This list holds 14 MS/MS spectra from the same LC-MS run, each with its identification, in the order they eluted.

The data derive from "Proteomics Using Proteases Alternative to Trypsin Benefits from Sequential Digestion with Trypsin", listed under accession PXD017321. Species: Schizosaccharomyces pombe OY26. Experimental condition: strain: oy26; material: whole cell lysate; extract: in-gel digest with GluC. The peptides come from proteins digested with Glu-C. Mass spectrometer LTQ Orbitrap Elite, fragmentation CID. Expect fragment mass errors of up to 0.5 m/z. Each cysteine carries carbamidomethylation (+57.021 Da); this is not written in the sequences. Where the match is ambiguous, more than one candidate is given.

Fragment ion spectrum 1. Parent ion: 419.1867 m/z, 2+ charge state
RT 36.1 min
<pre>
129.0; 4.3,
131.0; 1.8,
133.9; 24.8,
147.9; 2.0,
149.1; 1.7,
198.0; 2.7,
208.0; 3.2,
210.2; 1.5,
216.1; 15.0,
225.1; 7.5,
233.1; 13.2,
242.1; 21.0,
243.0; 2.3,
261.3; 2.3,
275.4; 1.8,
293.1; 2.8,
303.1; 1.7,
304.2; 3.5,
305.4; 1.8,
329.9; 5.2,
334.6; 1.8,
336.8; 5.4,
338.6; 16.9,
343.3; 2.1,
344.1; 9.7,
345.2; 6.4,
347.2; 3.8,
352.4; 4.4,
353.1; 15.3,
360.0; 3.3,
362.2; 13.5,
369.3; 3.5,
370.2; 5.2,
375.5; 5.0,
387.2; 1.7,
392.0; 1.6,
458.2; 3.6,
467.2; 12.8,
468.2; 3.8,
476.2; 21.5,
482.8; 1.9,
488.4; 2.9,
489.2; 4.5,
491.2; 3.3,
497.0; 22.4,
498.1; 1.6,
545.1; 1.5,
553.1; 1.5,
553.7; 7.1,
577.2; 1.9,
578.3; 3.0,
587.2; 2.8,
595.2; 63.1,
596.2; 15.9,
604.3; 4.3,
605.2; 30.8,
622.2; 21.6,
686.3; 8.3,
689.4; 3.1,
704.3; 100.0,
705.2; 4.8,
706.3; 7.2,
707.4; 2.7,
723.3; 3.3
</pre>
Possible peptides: {"SKMEEVD": "almost certain"}
Formula: C33H56N8O15S
Backbone bonds with an ion: 5 of 6
Explained peaks: y1 at 133.9, y2 at 233.1, y3 at 362.2, y4 at 491.2, y5 at 622.2, b2 at 216.1, b3 at 347.2, b4 at 476.2, b5 at 605.2, b6 at 704.3, y5-H2O at 604.3, b2-H2O at 198.0, b4-H2O at 458.2, b5-H2O at 587.2, b6-H2O at 686.3, b6 M+1 at 705.2

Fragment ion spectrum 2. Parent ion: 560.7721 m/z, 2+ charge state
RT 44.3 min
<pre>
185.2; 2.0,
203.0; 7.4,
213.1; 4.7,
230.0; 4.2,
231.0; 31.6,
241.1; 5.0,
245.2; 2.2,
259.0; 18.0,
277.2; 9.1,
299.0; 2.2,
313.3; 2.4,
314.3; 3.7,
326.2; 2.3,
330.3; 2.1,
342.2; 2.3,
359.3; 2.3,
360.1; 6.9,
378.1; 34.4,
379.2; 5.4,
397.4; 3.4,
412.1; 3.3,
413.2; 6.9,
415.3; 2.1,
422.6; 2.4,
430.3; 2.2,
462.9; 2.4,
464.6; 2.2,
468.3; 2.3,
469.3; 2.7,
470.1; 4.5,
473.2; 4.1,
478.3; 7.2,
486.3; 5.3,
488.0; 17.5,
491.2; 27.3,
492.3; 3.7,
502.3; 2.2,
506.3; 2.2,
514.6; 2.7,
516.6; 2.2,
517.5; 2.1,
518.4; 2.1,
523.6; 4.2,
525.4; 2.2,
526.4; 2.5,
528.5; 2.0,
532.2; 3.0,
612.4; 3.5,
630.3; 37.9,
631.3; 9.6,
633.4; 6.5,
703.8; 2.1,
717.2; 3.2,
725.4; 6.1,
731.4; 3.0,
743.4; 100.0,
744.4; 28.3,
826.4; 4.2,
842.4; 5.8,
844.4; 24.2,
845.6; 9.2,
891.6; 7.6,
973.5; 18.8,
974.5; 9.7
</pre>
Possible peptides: {"TKEEAAITEE": "almost certain"}
Formula: C46H77N11O21
Backbone bonds with an ion: 6 of 9
Explained peaks: y2 at 277.2, y3 at 378.1, y4 at 491.2, y6 at 633.4, b3 at 359.3, b6 at 630.3, b7 at 743.4, b8 at 844.4, b9 at 973.5, y2-H2O at 259.0, y3-H2O at 360.1, y4-H2O at 473.2, b2-NH3 at 213.1, b3-NH3 at 342.2, b6-H2O at 612.4, b7-H2O at 725.4, b8-H2O at 826.4, y3 M+1 at 379.2, y4 M+1 at 492.3, b6 M+1 at 631.3, b8 M+1 at 845.6, b9 M+1 at 974.5

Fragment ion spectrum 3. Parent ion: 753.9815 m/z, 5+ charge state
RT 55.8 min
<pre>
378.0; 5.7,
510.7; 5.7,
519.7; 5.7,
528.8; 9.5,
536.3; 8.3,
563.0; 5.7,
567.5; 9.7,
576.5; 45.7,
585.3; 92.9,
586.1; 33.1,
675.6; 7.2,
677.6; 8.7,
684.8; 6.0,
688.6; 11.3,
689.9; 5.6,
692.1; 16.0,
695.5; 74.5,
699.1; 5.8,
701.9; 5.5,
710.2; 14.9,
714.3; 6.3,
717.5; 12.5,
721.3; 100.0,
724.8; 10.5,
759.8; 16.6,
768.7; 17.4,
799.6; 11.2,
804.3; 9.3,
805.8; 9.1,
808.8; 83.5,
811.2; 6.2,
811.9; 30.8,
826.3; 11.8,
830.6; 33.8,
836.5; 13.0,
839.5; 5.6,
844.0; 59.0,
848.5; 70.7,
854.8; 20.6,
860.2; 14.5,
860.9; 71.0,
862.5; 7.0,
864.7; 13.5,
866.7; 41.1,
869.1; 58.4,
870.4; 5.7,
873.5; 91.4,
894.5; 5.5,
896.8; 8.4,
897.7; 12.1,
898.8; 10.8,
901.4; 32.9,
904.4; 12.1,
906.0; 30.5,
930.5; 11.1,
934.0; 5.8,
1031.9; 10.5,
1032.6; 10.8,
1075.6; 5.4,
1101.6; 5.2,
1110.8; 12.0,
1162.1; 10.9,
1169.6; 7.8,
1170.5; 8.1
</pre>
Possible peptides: {"SKHAAGSGSATTIPSPGSATTKPTPGSATTKPTPVSATEE": "highly likely"}
Formula: C158H261N45O61
Backbone bonds with an ion: 8 of 39
Explained peaks: y3 at 378.0, y5 at 536.3, y9 at 930.5, y14++ at 710.2, y22+++ at 724.8, y27+++ at 866.7, y28+++ at 904.4, b12++ at 528.8, b13 at 1169.6, b13++ at 585.3, b15++ at 677.6, y7-H2O at 714.3, b10-H2O or b28+++ at 836.5

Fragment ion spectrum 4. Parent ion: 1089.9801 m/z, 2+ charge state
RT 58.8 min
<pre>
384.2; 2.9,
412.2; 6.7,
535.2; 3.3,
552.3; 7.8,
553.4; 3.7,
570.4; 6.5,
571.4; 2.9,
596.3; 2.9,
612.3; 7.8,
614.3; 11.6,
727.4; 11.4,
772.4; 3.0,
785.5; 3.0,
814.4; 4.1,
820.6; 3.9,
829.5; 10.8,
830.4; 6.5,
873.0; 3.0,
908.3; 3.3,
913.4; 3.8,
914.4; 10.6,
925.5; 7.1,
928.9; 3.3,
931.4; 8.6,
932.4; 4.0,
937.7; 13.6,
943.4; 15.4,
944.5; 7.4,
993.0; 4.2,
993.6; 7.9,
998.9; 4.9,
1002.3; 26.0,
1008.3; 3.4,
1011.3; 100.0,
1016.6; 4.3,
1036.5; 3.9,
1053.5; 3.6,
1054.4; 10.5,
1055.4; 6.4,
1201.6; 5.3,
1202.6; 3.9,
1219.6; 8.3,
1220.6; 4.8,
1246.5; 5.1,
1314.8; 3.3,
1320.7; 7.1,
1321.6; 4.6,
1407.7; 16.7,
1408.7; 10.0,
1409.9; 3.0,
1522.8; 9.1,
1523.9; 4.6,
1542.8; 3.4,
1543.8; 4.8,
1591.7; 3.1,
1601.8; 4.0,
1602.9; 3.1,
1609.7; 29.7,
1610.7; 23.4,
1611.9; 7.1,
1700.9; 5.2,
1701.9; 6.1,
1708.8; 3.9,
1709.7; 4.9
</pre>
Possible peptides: {"SAPTNVSDSTEPKASEVDSEE": "almost certain"}
Formula: C87H139N23O42
Backbone bonds with an ion: 11 of 20
Explained peaks: y9 at 993.6, y11 at 1219.6, y12 at 1320.7, y13 at 1407.7, y14 at 1522.8, y15 at 1609.7, y16 at 1708.8, y19++ at 1011.3, b6 at 570.4, b8 at 772.4, b13 at 1314.8, b16 at 1601.8, b17 at 1700.9, y11-H2O at 1201.6, y15-H2O at 1591.7, b6-H2O at 552.3, b10-NH3 at 943.4, b6 M+1 at 571.4, b10-NH3 M+1 at 944.5, y11 M+1 at 1220.6, y12 M+1 at 1321.6, y13 M+1 at 1408.7, y14 M+1 at 1523.9, b16 M+1 at 1602.9, y15 M+1 at 1610.7, b17 M+1 at 1701.9, y16 M+1 at 1709.7

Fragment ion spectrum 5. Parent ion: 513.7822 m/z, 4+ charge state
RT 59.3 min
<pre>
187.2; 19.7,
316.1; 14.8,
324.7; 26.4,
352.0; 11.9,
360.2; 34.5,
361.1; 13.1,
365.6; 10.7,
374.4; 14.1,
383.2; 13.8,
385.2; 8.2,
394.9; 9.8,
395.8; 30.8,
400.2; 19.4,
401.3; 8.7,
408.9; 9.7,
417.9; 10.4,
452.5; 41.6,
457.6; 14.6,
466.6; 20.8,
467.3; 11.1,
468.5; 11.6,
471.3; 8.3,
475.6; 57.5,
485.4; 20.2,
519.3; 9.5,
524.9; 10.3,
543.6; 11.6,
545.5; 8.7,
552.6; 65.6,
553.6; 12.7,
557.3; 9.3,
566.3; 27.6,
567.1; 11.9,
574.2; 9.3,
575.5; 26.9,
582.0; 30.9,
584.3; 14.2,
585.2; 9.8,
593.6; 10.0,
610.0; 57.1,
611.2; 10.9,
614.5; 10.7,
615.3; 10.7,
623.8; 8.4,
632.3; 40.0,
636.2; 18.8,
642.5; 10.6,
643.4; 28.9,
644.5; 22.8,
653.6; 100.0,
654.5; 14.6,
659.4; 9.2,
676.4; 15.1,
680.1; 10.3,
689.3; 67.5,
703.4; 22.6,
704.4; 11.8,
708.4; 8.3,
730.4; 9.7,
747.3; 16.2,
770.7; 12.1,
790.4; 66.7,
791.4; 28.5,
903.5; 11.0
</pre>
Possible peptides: {"KRDIYASDVTISAIRSKE": "almost certain"}
Formula: C88H150N26O30
Backbone bonds with an ion: 12 of 17
Explained peaks: y4 at 519.3, y5 at 632.3, y6 at 703.4, y7 at 790.4, y7++ at 395.8, y8 at 903.5, y8++ at 452.5, y10++ at 552.6, y11++ at 610.0, y12++ at 653.6, y13++ at 689.3, y14++ at 770.7, b3 at 400.2, b5 at 676.4, b6 at 747.3, b6++ at 374.4, b7++ at 417.9, b8++ at 475.6, b9++ at 524.9, b10++ at 575.5, y5-NH3 at 615.3, b3-NH3 at 383.2, b6-NH3 at 730.4, y6 M+1 at 704.4, y7 M+1 at 791.4

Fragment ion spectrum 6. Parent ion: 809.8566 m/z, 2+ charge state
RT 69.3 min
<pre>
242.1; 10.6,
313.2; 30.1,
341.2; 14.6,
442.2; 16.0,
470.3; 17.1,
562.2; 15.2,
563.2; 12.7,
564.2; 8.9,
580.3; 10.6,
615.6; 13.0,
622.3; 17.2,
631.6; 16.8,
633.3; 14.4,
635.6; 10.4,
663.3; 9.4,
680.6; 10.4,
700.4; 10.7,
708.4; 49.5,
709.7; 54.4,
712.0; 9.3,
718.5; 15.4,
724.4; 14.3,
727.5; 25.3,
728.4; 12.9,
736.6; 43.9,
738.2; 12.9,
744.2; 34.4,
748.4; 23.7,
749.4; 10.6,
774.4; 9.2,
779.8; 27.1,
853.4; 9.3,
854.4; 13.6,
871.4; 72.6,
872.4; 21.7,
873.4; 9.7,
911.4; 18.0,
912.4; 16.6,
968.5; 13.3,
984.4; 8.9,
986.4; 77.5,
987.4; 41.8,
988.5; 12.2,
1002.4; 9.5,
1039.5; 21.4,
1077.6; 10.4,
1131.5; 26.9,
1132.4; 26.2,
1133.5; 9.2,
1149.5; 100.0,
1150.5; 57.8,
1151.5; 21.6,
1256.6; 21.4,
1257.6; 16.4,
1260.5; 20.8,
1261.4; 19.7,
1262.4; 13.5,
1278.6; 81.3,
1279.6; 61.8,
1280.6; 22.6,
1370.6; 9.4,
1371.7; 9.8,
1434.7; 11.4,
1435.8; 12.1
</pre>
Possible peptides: {"ALGVEYDYKGCNTE": "almost certain"}
Formula: C69H103N17O26S
Backbone bonds with an ion: 12 of 13
Explained peaks: y5 at 580.3, y6 at 708.4, y7 at 871.4, y8 at 986.4, y9 at 1149.5, y10 at 1278.6, y12 at 1434.7, y13++ at 774.4, b3 at 242.1, b4 at 341.2, b5 at 470.3, b6 at 633.3, b7 at 748.4, b8 at 911.4, b9 at 1039.5, b11 at 1256.6, b12 at 1370.6, b13++ at 736.6, y5-H2O at 562.2, y7-H2O at 853.4, y7-NH3 at 854.4, y10-H2O at 1260.5, a4 at 313.2, a5 at 442.2, b7 M+1 at 749.4, y7 M+1 at 872.4, y8 M+1 at 987.4, y9 M+1 at 1150.5, b11 M+1 at 1257.6, y10 M+1 at 1279.6, b12 M+1 at 1371.7, y12 M+1 at 1435.8

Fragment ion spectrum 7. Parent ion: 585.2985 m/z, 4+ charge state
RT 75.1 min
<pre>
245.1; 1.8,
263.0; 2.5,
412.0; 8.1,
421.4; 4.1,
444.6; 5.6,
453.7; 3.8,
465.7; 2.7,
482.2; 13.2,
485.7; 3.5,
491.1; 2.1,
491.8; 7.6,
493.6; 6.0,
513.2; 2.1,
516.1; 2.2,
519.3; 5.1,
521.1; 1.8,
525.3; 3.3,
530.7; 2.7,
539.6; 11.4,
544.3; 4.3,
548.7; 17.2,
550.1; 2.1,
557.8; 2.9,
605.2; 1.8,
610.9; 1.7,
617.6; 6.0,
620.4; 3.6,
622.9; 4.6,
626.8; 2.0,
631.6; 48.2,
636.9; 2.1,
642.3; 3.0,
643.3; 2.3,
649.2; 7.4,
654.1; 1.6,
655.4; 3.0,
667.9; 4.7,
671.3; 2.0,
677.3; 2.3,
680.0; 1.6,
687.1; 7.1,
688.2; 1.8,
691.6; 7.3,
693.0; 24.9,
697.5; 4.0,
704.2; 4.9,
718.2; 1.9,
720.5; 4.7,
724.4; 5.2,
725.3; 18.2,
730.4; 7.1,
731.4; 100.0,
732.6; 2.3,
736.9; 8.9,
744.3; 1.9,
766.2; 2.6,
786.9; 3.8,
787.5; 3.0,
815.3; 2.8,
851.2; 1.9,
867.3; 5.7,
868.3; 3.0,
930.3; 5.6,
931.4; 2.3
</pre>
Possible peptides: {"(-17.03)-QRIKSNFKYIPLTKEDMDE": "almost certain"}
Formula: C104H164N26O33S
Backbone bonds with an ion: 6 of 18
Explained peaks: y2 at 263.0, y6 at 766.2, y7 at 867.3, y9++ at 539.6, y11++ at 677.3, b10++ at 631.6, b12++ at 736.9, b17+++ at 693.0, b18+++ at 731.4, b18-H2O+++ at 725.3, y7 M+1 at 868.3

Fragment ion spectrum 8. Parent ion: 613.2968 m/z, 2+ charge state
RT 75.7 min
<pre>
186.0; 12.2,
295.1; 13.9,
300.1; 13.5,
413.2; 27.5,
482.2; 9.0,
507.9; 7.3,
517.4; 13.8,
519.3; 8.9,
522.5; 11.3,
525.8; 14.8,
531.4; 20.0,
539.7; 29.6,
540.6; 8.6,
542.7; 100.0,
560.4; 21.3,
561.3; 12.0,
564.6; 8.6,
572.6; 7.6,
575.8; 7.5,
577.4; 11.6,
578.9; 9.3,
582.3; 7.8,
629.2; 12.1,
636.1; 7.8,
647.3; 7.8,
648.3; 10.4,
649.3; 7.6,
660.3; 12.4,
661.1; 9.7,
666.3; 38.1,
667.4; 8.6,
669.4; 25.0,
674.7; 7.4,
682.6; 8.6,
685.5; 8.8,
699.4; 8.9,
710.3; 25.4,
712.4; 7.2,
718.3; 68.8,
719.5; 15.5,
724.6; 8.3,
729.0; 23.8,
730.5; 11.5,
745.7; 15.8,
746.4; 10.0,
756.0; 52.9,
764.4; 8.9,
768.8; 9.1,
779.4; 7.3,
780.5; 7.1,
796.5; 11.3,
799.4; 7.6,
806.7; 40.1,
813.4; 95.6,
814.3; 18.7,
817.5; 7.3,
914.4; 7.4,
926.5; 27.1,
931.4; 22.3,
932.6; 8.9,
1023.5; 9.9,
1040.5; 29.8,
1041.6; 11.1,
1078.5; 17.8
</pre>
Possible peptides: {"NANLFKENFE": "almost certain"}
Formula: C55H80N14O18
Backbone bonds with an ion: 7 of 9
Explained peaks: y2 at 295.1, y5 at 666.3, y6 at 813.4, y7 at 926.5, y8 at 1040.5, b2 at 186.0, b3 at 300.1, b4 at 413.2, b5 at 560.4, b7 at 817.5, b8 at 931.4, b9 at 1078.5, y5-H2O at 648.3, y8-NH3 at 1023.5, b7-H2O at 799.4, b8-NH3 at 914.4, a6 at 660.3, y5 M+1 at 667.4, y6 M+1 at 814.3, b8 M+1 at 932.6, y8 M+1 at 1041.6

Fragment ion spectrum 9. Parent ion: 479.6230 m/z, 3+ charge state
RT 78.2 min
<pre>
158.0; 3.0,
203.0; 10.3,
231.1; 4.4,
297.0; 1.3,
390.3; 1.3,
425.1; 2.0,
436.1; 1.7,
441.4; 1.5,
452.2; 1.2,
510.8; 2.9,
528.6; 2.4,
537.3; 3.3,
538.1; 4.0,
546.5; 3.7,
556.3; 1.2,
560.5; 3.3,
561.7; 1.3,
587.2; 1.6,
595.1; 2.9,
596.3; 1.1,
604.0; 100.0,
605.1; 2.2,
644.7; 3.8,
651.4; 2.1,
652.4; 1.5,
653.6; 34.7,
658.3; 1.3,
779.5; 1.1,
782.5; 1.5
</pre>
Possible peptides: {"MVSVLKKLLKYD": "almost certain"}
Formula: C67H117N15O17S
Backbone bonds with an ion: 8 of 11
Explained peaks: y3 at 425.1, y4 at 538.1, y5 at 651.4, y8++ at 510.8, y9++ at 560.5, y10++ at 604.0, y11++ at 653.6, b2 at 231.1, b6 at 658.3, a2 at 203.0

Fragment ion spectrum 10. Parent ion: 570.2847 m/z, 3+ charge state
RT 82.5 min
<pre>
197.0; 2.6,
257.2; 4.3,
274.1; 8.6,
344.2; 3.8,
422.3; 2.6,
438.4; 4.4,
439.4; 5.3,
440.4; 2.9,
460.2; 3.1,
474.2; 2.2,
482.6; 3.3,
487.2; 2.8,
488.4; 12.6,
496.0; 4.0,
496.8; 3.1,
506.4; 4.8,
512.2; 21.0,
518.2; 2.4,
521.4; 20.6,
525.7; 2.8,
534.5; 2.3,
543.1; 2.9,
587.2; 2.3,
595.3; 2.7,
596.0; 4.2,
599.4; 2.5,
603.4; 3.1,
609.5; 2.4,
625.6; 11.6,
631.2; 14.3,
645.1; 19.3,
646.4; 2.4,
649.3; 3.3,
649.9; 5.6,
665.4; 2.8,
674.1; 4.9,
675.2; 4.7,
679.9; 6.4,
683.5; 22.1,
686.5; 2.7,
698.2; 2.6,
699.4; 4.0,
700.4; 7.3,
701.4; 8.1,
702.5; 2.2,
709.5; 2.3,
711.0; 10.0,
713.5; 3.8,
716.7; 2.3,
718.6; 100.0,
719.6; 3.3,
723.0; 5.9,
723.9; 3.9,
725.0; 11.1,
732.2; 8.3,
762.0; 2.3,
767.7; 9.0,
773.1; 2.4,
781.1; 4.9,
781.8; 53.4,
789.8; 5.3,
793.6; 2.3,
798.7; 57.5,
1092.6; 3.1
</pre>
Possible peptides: {"LCADLFRKTMEPVE": "almost certain"}
Formula: C74H121N19O23S2
Backbone bonds with an ion: 6 of 13
Explained peaks: y3 at 344.2, y10++ at 625.6, y12++ at 718.6, y13++ at 798.7, b2 at 274.1, b4 at 460.2, b11++ at 683.5, b12++ at 732.2, b12+++ at 488.4, b13++ at 781.8, b13+++ at 521.4

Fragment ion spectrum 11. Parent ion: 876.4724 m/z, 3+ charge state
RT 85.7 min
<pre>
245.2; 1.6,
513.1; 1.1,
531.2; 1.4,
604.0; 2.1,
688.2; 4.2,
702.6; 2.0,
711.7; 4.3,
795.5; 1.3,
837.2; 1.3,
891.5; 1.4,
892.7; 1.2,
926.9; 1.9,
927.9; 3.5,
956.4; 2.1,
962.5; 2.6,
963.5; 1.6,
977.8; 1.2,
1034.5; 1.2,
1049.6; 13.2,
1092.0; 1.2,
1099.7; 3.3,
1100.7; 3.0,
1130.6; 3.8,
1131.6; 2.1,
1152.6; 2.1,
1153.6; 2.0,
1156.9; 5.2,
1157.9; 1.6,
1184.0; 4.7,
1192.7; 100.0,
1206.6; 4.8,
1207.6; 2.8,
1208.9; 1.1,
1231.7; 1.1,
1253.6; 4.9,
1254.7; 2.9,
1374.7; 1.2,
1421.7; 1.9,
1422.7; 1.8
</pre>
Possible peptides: {"NSDLTPARTPVTPAPLEKPVNLAPE": "highly likely"}
Formula: C116H191N31O38
Backbone bonds with an ion: 7 of 24
Explained peaks: y11 at 1206.6, y11++ at 604.0, y13 at 1374.7, y20++ at 1049.6, y21++ at 1099.7, b5 at 531.2, b9 at 956.4, b11 at 1152.6, b12 at 1253.6, b14 at 1421.7, b14++ at 711.7, b22++ at 1156.9, y11 M+1 at 1207.6, b12 M+1 at 1254.7, b14 M+1 at 1422.7

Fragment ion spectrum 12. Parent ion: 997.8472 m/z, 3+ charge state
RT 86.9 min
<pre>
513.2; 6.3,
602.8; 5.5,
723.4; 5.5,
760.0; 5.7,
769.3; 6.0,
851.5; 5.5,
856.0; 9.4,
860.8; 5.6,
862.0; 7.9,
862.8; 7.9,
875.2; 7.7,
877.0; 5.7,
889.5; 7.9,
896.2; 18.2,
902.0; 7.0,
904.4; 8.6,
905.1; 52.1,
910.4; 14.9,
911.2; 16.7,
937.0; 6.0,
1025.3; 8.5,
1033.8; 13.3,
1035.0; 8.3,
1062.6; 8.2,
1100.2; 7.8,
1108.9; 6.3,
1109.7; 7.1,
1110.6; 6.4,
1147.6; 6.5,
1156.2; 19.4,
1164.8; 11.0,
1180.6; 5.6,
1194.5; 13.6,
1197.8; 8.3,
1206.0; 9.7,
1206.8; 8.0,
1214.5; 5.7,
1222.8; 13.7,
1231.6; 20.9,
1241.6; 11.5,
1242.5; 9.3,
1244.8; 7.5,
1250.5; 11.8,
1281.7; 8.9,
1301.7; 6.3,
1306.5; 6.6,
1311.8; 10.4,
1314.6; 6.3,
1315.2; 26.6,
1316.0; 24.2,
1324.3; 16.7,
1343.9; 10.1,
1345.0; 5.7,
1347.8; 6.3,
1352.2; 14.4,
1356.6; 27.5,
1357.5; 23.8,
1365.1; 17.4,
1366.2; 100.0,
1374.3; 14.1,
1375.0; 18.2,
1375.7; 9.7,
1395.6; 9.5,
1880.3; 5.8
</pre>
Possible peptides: {"QIECPLKGVTLLNSPRYNKDTAFTPE": "highly likely"}
Formula: C132H211N35O42S
Backbone bonds with an ion: 7 of 25
Explained peaks: y15++ at 877.0, y22++ at 1231.6, y24++ at 1375.7, b16++ at 904.4, b21++ at 1214.5, b22++ at 1250.5, b24++ at 1374.3, b6-H2O at 723.4, b7-H2O at 851.5, b10-NH3 at 1109.7, b24-H2O++ at 1365.1, y18++ or b18-H2O++ at 1033.8, b22-H2O++ or b22-NH3++ at 1241.6

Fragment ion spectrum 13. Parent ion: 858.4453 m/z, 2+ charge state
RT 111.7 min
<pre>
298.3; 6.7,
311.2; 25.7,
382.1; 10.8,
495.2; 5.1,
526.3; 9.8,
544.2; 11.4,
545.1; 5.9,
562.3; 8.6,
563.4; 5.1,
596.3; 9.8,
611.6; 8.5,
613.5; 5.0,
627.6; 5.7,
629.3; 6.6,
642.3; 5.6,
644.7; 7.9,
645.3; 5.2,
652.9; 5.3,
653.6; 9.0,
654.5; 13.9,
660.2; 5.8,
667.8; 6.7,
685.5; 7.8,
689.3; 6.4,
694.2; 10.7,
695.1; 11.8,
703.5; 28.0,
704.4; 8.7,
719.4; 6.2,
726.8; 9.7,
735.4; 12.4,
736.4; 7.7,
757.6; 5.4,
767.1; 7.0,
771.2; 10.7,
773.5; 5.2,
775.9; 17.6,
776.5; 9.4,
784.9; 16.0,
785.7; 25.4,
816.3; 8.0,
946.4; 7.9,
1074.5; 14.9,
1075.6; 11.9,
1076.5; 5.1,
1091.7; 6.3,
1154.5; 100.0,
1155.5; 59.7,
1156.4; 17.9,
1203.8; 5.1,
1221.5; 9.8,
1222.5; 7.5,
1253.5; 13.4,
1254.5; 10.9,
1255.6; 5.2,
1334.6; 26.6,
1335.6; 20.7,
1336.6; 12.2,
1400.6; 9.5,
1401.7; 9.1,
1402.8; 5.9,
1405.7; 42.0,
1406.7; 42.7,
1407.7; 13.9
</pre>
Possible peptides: {"TTIFVPRMQFLAYE": "almost certain"}
Formula: C81H122N18O21S
Backbone bonds with an ion: 10 of 13
Explained peaks: y2 at 311.2, y3 at 382.1, y4 at 495.2, y5 at 642.3, y9 at 1154.5, y10 at 1253.5, y11 at 1400.6, y12++ at 757.6, b5 at 562.3, b8 at 946.4, b9 at 1074.5, b10 at 1221.5, b11 at 1334.6, b11++ at 667.8, b12 at 1405.7, b12++ at 703.5, b13++ at 784.9, b3-H2O at 298.3, b5-H2O at 544.2, b9 M+1 at 1075.6, y9 M+1 at 1155.5, b10 M+1 at 1222.5, y10 M+1 at 1254.5, b11 M+1 at 1335.6, y11 M+1 at 1401.7, b12 M+1 at 1406.7

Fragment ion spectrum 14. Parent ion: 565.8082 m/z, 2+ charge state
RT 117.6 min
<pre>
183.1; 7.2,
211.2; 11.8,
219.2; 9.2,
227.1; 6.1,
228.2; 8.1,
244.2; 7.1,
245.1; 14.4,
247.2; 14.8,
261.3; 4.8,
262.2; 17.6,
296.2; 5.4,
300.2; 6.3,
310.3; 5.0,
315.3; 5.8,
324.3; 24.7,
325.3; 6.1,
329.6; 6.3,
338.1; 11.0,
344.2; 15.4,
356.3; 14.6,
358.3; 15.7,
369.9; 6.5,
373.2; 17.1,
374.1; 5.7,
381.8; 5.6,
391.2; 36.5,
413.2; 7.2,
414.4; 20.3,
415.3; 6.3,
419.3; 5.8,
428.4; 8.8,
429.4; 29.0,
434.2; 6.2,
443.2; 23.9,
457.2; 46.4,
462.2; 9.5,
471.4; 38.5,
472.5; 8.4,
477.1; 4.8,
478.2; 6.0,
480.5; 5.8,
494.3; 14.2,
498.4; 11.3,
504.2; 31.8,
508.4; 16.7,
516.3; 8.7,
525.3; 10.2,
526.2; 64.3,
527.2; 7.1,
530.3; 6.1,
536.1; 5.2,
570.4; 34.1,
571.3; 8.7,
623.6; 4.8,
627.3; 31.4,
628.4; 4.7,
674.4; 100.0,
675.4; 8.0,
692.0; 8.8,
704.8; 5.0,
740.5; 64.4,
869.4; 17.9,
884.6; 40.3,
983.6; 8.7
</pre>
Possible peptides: {"FVPLIGLENE": "almost certain"}
Formula: C53H83N11O16
Backbone bonds with an ion: 7 of 9
Explained peaks: y2 at 262.2, y3 at 391.2, y4 at 504.2, y6 at 674.4, y8 at 884.6, b2 at 247.2, b3 at 344.2, b4 at 457.2, b5 at 570.4, b6 at 627.3, b7 at 740.5, b8 at 869.4, y2-H2O at 244.2, y2-NH3 at 245.1, y3-H2O at 373.2, a2 at 219.2, a4 at 429.4, y9 or b9 at 983.6, b5 M+1 at 571.3, b6 M+1 at 628.4, y6 M+1 at 675.4